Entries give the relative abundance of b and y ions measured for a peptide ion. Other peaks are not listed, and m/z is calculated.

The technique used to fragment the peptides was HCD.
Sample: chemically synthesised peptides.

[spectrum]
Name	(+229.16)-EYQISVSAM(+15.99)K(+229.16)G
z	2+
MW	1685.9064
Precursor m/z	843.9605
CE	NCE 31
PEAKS
(359.213,83) b1
(433.297,36) y2
(522.276,48) b2
(580.333,12) y3
(650.335,100) b3
(738.402,52) y5
(763.419,92) b4
(806.444,38) b10^2
(837.470,21) y6
(850.451,45) b5
(924.502,69) y7
(949.519,34) b6
(1036.551,21) b7
(1037.586,26) y8
(1107.588,17) b8
(1165.645,10) y9
(1254.624,12) b9
(1328.708,19) y10

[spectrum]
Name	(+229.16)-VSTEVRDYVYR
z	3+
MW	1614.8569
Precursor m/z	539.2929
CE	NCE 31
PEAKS
(175.119,18) y1
(329.239,4) b1
(338.182,3) y2
(416.271,2) b2
(437.251,3) y3
(451.269,4) b6^2
(485.759,100) y7^2
(508.782,12) b7^2
(517.318,7) b3
(590.314,7) b8^2
(600.314,10) y4
(639.848,19) b9^2
(644.320,5) y10^2
(646.361,49) b4
(715.341,11) y5
(721.380,20) b10^2
(745.429,3) b5

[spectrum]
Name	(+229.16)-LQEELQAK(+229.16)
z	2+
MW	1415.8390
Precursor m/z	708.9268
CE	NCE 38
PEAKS
(343.254,96) b1
(376.276,89) y1
(447.313,76) y2
(471.313,57) b2
(575.371,59) y3
(600.355,51) b3
(688.456,47) y4
(729.398,100) b4
(817.498,33) y5
(842.482,50) b5
(946.541,28) y6
(970.541,49) b6
(1041.578,27) b7
(1074.599,40) y7

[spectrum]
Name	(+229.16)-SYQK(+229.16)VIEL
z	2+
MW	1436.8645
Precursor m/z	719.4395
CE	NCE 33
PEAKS
(317.202,11) b1
(480.266,6) b2
(483.295,24) b4^2
(532.829,68) b5^2
(589.371,88) b6^2
(608.324,6) b3
(653.892,100) b7^2
(830.555,5) y5
(958.613,4) y6
(965.582,1) b4
(1064.651,2) b5
(1121.677,6) y7

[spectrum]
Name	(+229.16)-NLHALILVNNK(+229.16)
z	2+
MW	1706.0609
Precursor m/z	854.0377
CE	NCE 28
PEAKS
(344.213,43) b1
(376.276,31) y1
(457.297,78) b2
(490.319,23) y2
(594.356,79) b3
(604.362,62) y3
(625.893,13) y9^2
(665.393,75) b4
(666.404,11) b10^2
(682.435,6) y10^2
(703.430,47) y4
(778.477,70) b5
(816.514,100) y5
(891.561,71) b6
(929.598,57) y6
(1004.645,37) b7
(1042.682,53) y7
(1103.714,27) b8
(1113.719,58) y8
(1217.757,11) b9
(1250.778,48) y9
(1331.800,6) b10
(1363.862,12) y10